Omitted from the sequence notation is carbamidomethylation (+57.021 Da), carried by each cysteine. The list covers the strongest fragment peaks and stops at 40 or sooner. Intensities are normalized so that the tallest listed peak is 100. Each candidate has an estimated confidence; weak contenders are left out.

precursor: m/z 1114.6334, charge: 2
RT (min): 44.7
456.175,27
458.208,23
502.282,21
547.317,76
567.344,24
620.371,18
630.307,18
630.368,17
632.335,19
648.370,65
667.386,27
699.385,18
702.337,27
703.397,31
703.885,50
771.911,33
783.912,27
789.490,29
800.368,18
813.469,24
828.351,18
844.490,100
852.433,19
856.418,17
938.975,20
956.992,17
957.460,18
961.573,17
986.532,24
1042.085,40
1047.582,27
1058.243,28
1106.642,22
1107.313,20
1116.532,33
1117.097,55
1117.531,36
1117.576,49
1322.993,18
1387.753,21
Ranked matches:
  KASFITPVPGGVGPMTIAMLLK [60%]
  another sequence or form [40%]
Precursor neutral mass: 2227.252 Da
Explained peaks:
- b8, 844.49
- b5, 547.32
- b6, 648.37
- y21-NH3^2, 1042.09
- y7, 789.49
- b6-H2O, 630.37

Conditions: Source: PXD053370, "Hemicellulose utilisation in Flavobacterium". The biological source of the sample is Flavobacterium sp. F52. The sample: material: whole cells; medium: minimal A medium with glucose. The enzyme used for digestion was trypsin. Instrument: Orbitrap Fusion.